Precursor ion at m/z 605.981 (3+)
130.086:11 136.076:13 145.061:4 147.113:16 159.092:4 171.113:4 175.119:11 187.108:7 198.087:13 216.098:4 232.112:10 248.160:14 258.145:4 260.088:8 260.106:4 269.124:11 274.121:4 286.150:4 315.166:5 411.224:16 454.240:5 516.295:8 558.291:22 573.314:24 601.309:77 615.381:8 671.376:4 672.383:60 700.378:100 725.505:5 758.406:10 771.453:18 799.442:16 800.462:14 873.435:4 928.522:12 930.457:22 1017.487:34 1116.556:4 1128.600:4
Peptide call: ERPAFVVSGDSLFYTK (very strong)
Modifications: none
Formula: C84H126N20O25
Monoisotopic mass: 1814.9203 Da
Explained intensity: 82%
Backbone bonds with an ion: 13 of 15
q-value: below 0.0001
Protein's organism: Cajanus cajan
Measured neutral mass: 1814.921 Da
Order taken from the database: E1-R2, P3-A4
Matched peaks: y1-NH3 at 130.086, imm Y at 136.076, internal-SG at 145.061, y1 at 147.113, internal-VS at 187.108, y2 at 248.160, internal-SGD at 260.088, b2-NH3 at 269.124, b2 at 286.150, y3 at 411.224, b4 at 454.240, y4 at 558.291, a5 at 573.314, b5 at 601.309, y5 at 671.376, a6 at 672.383, b6 at 700.378, y6 at 758.406, a7 at 771.453, b7 at 799.442, y7 at 873.435, y8 at 930.457, y9 at 1017.487, y10 at 1116.556

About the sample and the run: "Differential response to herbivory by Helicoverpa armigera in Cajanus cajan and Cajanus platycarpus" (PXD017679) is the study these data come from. This sample is of Cajanus cajan origin. Experimental condition: material: leaf. The proteins had been digested by trypsin. Acquisition instrument: Q Exactive HF.